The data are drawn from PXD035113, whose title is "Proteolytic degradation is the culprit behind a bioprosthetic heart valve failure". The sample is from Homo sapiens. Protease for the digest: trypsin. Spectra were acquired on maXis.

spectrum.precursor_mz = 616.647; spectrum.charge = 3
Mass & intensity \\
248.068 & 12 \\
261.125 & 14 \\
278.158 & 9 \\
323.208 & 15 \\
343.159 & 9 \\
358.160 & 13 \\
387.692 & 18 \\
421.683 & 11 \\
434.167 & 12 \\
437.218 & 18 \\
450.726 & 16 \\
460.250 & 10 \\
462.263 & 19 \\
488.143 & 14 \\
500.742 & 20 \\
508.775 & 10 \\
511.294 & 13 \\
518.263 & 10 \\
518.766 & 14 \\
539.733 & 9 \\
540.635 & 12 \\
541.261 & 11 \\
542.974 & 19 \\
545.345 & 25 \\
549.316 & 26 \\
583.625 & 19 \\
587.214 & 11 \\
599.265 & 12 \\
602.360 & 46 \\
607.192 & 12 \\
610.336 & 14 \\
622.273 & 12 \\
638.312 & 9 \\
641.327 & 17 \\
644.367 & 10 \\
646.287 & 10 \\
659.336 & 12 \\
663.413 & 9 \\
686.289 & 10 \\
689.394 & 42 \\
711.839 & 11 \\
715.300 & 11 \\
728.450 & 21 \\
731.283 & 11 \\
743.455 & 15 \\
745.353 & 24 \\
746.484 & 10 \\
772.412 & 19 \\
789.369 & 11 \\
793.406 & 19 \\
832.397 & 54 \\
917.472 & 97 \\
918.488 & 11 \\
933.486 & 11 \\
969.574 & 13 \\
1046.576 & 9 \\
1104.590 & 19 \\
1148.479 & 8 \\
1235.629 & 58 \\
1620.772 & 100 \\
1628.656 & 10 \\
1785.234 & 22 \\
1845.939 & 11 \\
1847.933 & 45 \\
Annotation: 278.158 = y2 +MK, 917.472 = y8, 508.775 = y9 2+ +V, 659.336 = y12 2+ +DVS, 1620.772 = y15 +GDM, 583.625 = y16 3+ +K, 646.287 = b6, 745.353 = b7 +V, 832.397 = b8 +S, 261.125 = y2-NH3, 450.726 = y8-NH3 2+, 1847.933 = prec
Peptide call: VKGDMDVSVPKVEGEMK
Est. probability: 0.90
Elemental formula: C78H134N20O27S2
Theoretical neutral mass: 1846.9169 Da
Bond coverage: 8 of 16
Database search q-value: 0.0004
Organism: Homo sapiens
Observed mass: 1846.919 Da